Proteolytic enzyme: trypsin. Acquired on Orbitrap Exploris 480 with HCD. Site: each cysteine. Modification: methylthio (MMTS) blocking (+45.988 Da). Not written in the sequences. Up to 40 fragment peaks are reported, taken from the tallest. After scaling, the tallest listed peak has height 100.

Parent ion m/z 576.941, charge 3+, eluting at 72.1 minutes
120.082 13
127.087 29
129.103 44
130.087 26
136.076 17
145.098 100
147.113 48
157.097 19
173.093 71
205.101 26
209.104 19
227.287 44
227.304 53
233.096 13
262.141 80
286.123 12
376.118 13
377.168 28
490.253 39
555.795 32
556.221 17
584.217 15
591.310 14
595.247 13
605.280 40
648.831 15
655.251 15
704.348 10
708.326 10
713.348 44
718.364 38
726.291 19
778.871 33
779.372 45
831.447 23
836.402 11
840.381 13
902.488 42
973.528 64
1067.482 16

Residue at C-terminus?
Lysine (K).

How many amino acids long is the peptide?
Its length is 16 residues.

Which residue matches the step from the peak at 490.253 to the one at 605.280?
The gap equals 115.027 and corresponds to aspartate (D), which has a residue mass of 115.027.

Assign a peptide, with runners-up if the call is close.
  ATMEDAHAAILDLDDK 0.99

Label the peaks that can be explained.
[(145.098, "a2"), (262.141, "y2"), (173.093, "b2"), (973.528, "y9"), (147.113, "y1"), (779.372, "y14^2+ iso1"), (129.103, "y1-H2O"), (713.348, "y13^2+"), (902.488, "y8"), (605.280, "y5"), (490.253, "y4"), (718.364, "y6"), (778.871, "y14^2+"), (555.795, "y10^2+"), (377.168, "y3"), (130.087, "y1-NH3"), (205.101, "int(TM-CO)"), (831.447, "y7"), (209.104, "int(AH)"), (648.831, "y12^2+"), (591.310, "y11^2+"), (376.118, "int(MED)"), (233.096, "int(TM)"), (286.123, "b3-H2O"), (704.348, "y13-H2O^2+")]

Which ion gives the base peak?
The peak at m/z 145.098 belongs to a2, i.e. the first 2 residues (AT), charge 1+, minus CO.